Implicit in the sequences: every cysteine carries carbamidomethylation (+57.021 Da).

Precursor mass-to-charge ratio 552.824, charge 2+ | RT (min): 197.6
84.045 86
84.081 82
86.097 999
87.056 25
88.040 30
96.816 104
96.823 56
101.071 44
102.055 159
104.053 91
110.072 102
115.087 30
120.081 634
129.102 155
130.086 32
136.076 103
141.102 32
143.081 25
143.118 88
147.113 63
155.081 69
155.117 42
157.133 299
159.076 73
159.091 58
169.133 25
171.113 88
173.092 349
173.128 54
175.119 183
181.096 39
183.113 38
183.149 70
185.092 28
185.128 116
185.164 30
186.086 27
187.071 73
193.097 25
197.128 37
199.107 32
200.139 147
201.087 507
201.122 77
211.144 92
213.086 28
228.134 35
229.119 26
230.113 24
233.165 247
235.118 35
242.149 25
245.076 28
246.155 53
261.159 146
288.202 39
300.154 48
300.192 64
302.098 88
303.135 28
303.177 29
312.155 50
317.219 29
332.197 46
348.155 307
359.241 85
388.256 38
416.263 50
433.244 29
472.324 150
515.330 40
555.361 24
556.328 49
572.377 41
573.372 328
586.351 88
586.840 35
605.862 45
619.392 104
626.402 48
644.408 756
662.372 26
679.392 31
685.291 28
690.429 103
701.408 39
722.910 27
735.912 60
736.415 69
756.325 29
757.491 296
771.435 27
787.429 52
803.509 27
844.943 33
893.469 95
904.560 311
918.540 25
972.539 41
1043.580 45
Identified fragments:
175.119: y1
246.155: y2
359.241: y3
472.324: y4
573.372: y5
644.408: y6
757.491: y7
904.560: y8
201.087: b2
348.155: b3
555.361: y5-H2O
626.402: y6-H2O
173.092: a2
233.165: int. FL-CO
261.159: int. FL
332.197: int. FLA
433.244: int. FLAT
84.045: immonium E-H2O
86.097: immonium L/I
102.055: immonium E
120.081: immonium F
Potential peptides: {"AEFLATLLAR": "very strong, 99%"}
Modifications: none
Molecular formula: C51H85N13O14
Calculated monoisotopic mass: 1103.6339 Da
Intensity explained: 56%
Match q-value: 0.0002
Residues the ladder does not order: A1-E2
Likely interfering peptide: ALDAIKAEAAEAIAGLK (3+), giving y1 147.113, b2 185.128, b3 300.154, y3 317.219, y4 388.256, y6 572.377, y10 972.539

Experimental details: Recorded for this sample: organism: Synechococcus; treatment: uninfected. Cleaved with trypsin. Spectra from Q Exactive, fragmentation method HCD.